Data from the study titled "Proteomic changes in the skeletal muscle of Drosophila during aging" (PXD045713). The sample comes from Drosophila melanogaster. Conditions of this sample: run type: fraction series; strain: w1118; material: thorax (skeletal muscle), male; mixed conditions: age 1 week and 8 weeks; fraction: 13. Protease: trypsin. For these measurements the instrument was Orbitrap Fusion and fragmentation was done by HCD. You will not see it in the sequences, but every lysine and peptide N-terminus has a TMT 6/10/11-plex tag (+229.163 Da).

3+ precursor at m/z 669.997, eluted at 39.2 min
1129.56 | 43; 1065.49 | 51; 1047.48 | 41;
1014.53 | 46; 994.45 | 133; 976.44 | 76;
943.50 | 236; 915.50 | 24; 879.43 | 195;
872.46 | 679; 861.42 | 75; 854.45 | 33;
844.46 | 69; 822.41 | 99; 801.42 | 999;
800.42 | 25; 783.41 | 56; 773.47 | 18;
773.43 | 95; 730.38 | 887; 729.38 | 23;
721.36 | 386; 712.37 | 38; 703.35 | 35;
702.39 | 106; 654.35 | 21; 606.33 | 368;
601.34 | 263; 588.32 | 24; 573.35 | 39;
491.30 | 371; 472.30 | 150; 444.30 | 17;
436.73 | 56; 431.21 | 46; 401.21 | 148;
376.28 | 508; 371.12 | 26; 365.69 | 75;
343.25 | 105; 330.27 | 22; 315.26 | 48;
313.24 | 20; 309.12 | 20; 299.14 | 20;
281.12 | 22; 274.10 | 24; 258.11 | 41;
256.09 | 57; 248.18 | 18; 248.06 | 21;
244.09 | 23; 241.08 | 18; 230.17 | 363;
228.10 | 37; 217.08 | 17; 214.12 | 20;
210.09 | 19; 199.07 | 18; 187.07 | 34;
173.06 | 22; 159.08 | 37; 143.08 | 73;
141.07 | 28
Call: IEEEAAAADGTDDDK (prob. 99%)
Matched intensity: 92%
Cleavages seen: 14 of 14
Protein match: Density-regulated protein homolog (DENR, Q9VX98)
Residues: 68-82
Protein's organism: Drosophila melanogaster
Measured neutral mass: 2006.969 Da
Residues the ladder does not order: none
Peaks accounted for:
ion	m/z
b5	801.42
b4	730.38
b6	872.46
y1	376.28
y4	721.36
y2	491.30
y3	606.33
tag ion	230.17
b3	601.34
b7	943.50
y6	879.43
b2	472.30
y7	994.45
a4	702.39
b1	343.25
y5	822.41
a5	773.43
y7-H2O	976.44
y6-H2O	861.42
internal AA	143.08
a6	844.46
internal DGT-H2O	256.09
b5-H2O	783.41
y8	1065.49
a1	315.26
y6-H2O 2+	431.21
b8	1014.53
b9	1129.56
y8-H2O	1047.48
internal AAD	258.11
a3	573.35
b4-H2O	712.37
internal GT	159.08
y4-H2O	703.35
internal AD	187.07
b6-H2O	854.45
internal GT-H2O	141.07
y3-H2O	588.32
internal DGT	274.10
a7	915.50
internal ADG	244.09
internal DG	173.06
internal AAA	214.12
internal TD-H2O	199.07
internal TD	217.08
a2	444.30